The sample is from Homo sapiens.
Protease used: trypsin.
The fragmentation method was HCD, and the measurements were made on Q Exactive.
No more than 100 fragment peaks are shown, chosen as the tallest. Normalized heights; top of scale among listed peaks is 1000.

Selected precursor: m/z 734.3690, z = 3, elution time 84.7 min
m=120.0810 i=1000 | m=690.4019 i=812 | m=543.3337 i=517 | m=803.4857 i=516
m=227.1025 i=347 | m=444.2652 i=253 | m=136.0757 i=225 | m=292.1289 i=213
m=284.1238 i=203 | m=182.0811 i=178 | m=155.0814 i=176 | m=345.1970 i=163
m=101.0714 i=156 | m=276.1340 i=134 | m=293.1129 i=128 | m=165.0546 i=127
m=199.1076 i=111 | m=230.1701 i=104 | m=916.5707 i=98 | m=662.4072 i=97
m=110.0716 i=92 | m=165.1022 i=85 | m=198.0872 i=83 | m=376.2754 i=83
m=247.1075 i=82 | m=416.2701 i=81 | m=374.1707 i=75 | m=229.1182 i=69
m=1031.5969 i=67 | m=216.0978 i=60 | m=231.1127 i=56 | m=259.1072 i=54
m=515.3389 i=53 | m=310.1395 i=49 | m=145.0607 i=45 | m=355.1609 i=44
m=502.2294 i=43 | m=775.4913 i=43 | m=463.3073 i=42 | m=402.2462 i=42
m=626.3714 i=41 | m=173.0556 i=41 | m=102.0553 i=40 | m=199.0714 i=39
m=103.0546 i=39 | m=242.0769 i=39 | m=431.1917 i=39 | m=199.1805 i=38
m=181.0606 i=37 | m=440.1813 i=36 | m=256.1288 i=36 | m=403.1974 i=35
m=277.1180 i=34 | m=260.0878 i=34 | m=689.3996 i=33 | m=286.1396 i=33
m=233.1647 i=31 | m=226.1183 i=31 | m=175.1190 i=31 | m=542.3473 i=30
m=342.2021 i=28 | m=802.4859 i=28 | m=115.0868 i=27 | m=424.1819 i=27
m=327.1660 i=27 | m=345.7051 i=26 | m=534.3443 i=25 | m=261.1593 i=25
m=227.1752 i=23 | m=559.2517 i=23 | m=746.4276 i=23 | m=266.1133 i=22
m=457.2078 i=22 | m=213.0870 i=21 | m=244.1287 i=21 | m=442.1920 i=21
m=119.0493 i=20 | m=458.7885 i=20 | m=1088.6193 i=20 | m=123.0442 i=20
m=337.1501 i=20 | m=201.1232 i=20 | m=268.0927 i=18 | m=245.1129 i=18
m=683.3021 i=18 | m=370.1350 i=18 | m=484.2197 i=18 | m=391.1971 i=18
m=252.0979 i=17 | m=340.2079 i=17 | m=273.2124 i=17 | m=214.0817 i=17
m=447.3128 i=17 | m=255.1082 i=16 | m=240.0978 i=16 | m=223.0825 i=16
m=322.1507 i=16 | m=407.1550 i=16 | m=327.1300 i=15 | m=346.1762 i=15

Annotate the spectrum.
182.0811 y1 +Y, 310.1395 y2 +Q, 457.2078 y3 +F, 683.3021 y5 +PE, 345.1970 b1 +[TMT6plex]-D, 444.2652 b2 +V, 543.3337 b3 +V, 690.4019 b4 +F, 803.4857 b5 +L, 916.5707 b6 +I, 1031.5969 b7 +D, 1088.6193 b8 +G, 292.1289 y2-18, 293.1129 y2-17, 440.1813 y3-17, 416.2701 a2, 515.3389 a3, 662.4072 a4, 775.4913 a5, 145.0607 int. GS, 155.0814 int. GP, 173.0556 int. DG, 198.0872 int. SQ-18, 199.1076 int. PE-28, 199.1805 int. LI-28, 201.1232 int. ID-28, 216.0978 int. SQ, 226.1183 int. AGP, 227.1025 int. PE, 227.1752 int. LI, 229.1182 int. ID, 233.1647 int. FL-28, 242.0769 int. DGS-18, 259.1072 int. EF-18, 260.0878 int. DGS, 261.1593 int. FL, 266.1133 int. GPE-18, 276.1340 int. FQ, 277.1180 int. EF, 284.1238 int. GPE, 286.1396 int. IDG, 342.2021 int. LID, 355.1609 int. AGPE, 374.1707 int. PEF, 431.1917 int. GPEF, 502.2294 int. PEFQ, 101.0714 imm Q, 102.0553 imm E, 120.0810 imm F, 136.0757 imm Y, 230.1701 whole tag

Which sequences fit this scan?
[TMT6plex]-DVVFLIDGSQSAGPEFQY - very high

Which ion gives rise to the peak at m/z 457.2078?
m/z 457.2078 is y3: the last 3 residues (FQY), charge 1+.